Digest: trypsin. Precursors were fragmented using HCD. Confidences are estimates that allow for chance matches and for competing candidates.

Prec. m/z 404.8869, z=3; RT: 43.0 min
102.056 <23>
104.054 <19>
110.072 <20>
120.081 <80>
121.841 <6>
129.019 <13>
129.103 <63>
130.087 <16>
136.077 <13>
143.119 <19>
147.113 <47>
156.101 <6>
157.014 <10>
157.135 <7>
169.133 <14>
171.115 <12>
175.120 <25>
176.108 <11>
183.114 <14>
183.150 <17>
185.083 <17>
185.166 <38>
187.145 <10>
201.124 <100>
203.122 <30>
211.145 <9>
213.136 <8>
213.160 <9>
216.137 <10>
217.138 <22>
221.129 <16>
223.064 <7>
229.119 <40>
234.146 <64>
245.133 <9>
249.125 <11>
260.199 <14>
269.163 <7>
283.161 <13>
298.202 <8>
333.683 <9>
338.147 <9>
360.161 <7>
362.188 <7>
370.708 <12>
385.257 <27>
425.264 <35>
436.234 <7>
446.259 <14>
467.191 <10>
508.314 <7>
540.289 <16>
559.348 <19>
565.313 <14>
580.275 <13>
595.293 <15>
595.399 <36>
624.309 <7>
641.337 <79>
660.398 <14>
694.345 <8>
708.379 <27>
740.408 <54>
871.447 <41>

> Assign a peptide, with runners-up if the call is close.
LDIMVTDHLR - 99%

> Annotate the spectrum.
{"Imm-M": 104.054, "Imm-H": 110.072, "y1": 175.120, "a2": 201.124, "y3++": 213.136, "b2": 229.119, "internal DIM": 360.161, "y6-NH3++": 362.188, "y6++": 370.708, "y3": 425.264, "y7++": 436.234, "y4": 540.289, "y5-NH3": 624.309, "y5": 641.337, "y6": 740.408, "y7": 871.447}

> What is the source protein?
Threonine--tRNA ligase, mitochondrial (MST1, P07236), residues 274 to 283.